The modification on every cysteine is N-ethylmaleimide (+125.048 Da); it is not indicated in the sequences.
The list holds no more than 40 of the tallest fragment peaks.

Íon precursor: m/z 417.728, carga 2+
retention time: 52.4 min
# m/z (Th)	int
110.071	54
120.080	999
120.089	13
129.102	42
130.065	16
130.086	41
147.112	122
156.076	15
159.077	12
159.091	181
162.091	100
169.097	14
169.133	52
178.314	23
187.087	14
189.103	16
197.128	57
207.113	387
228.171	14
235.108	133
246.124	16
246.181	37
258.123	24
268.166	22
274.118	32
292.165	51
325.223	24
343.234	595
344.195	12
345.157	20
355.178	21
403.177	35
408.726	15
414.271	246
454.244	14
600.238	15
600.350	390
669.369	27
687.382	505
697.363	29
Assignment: FSWAPVK
Certainty: secure, 99%
Theoretical neutral mass: 833.4436 Da
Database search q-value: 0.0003
Fragment matches: 120.080 -> imm. F; 129.102 -> y1-H2O; 130.086 -> y1-NH3; 147.112 -> y1; 159.091 -> imm. W; 169.097 -> int(AP); 169.133 -> int(PV-CO); 197.128 -> int(PV); 207.113 -> a2; 228.171 -> y2-H2O; 235.108 -> b2; 246.124 -> int(SW-CO); 246.181 -> y2; 258.123 -> int(WA); 268.166 -> int(APV); 274.118 -> int(SW); 292.165 -> y5-NH3++; 325.223 -> y3-H2O; 343.234 -> y3; 344.195 -> y6++; 345.157 -> int(SWA); 355.178 -> int(WAP); 403.177 -> b3-H2O; 408.726 -> precursor-H2O++; 414.271 -> y4; 454.244 -> int(WAPV); 600.350 -> y5; 669.369 -> y6-H2O; 687.382 -> y6

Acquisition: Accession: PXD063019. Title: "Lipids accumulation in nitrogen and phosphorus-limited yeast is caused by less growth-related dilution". Species in the dataset: Yarrowia lipolytica and Rhodotorula toruloides. Experimental condition: strain: IFO0880; material: cells; method: label-free data-dependent acquisition, Orbitrap Fusion Lumos. The proteins underwent trypsin digestion. Fragmentation type: HCD.